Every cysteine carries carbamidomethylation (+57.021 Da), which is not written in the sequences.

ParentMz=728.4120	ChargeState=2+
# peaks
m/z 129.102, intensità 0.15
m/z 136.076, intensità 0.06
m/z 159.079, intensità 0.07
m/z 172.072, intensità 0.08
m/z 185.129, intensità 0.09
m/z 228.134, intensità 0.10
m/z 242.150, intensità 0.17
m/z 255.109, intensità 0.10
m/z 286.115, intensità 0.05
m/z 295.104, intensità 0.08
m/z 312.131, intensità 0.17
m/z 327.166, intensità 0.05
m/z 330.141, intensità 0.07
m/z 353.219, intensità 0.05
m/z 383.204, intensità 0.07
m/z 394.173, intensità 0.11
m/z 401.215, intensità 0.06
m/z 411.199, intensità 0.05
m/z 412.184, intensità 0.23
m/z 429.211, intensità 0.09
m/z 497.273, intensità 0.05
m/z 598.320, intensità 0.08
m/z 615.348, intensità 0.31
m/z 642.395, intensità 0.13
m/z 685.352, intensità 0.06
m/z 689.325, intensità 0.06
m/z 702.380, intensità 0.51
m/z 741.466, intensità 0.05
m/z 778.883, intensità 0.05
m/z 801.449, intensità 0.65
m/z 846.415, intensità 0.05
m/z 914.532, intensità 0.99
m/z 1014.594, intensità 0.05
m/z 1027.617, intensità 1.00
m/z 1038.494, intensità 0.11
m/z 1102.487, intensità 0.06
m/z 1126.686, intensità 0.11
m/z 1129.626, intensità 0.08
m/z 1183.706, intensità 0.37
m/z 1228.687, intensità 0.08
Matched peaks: 172.072 -> b2, 255.109 -> b3-18, 312.131 -> b4-18, 330.141 -> b4, 401.215 -> a5, 411.199 -> b5-18, 412.184 -> b5-17, 429.211 -> b5, 598.320 -> y5-17, 615.348 -> y5, 685.352 -> y6-17, 702.380 -> y6, 801.449 -> y7, 914.532 -> y8, 1027.617 -> y9, 1126.686 -> y10, 1183.706 -> y11
Possible sequences:
1. NGTGVIIVSPTREL (confidence 0.99)
Elemental formula: C63H110N18O21
Monoisotopic mass: 1454.8093 Da
Explained intensity: 73%
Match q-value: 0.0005
Protein match: ATP-dependent RNA helicase (B0511.6, O61815)
Protein positions: 139-152
Peptide ends: one end was not made by the enzyme
Order not shown by the fragments: N1-G2, P10-L14

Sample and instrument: The sample was sourced from Caenorhabditis elegans. Experimental condition: strain: syp-4::ha(ie29); gfp::cosa-1(meIs8); genotype: HA-tagged SYP-4, GFP-tagged COSA-1; material: meiotic nuclei from germline; time: young adult (48 hours after L1); medium: peptone-enriched nematode growth medium with E. coli OP50; treatment: bait: anti-HA antibody (SYP-4::HA); extract: anti-HA immunoprecipitation, in-gel digestion. Enzyme used for proteolysis: chymotrypsin.